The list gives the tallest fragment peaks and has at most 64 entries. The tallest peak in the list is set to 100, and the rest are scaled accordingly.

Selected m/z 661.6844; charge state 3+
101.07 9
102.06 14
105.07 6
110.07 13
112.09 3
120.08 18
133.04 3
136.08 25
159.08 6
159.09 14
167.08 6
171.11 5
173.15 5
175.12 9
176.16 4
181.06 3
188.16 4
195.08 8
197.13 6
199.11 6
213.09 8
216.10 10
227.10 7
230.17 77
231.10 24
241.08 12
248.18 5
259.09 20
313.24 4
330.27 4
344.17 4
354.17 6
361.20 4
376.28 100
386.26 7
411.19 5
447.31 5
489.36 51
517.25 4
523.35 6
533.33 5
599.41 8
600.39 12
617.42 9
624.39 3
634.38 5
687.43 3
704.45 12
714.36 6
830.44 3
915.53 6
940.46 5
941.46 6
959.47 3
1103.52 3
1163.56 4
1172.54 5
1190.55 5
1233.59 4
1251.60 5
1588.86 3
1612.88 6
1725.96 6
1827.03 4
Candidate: EELGFRPEYSASQLK(+229.16)
Certainty: good
PTMs: a TMT 6/10/11-plex tag on K15 | Chemical formula: C86[13C]4H140N21[15N]O28 | Precursor mass error: +0.1 ppm | Bond coverage: 5 of 14 | Protein match: Poly [ADP-ribose] polymerase 1 (PARP1, P09874) | Location: 168-182 | Observed mass: 1982.031 Da | Residues the ladder does not order: L3-A11
Annotation: 101.07 [immonium Q], 102.06 [a1], 112.09 [immonium R-NH3], 120.08 [immonium F], 136.08 [immonium Y], 159.08 [internal SA], 171.11 [internal LG], 199.11 [internal PE-CO], 216.10 [internal SQ], 227.10 [internal PE], 230.17 [cleaved tag], 231.10 [a2], 241.08 [b2-H2O], 259.09 [b2], 354.17 [b3-H2O], 361.20 [internal GFR], 376.28 [y1], 411.19 [b4-H2O], 489.36 [y2], 599.41 [y3-H2O], 600.39 [y3-NH3], 617.42 [y3], 687.43 [y4-NH3], 704.45 [y4], 714.36 [b6-H2O], 940.46 [b8-H2O], 1103.52 [b9-H2O], 1190.55 [b10-H2O]

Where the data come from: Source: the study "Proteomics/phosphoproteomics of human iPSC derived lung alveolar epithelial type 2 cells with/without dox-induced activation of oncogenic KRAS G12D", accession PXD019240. Sample: Homo sapiens. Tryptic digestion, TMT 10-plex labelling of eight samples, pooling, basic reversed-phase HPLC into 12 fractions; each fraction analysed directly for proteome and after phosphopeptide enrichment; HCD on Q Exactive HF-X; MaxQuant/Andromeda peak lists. The sample: strain: iPSC line with NKX2-1 GFP and SFTPC tdTomato reporters; material: iPSC-derived alveolar epithelial type 2 cells; genotype: doxycycline-inducible KRAS G12D in AAVS1; extract: whole proteome; tmt mix: doxycycline vs vehicle. The protease used was trypsin. Data were collected on Q Exactive HF-X. The software merged each recognised isotope cluster into one peak at charge 1.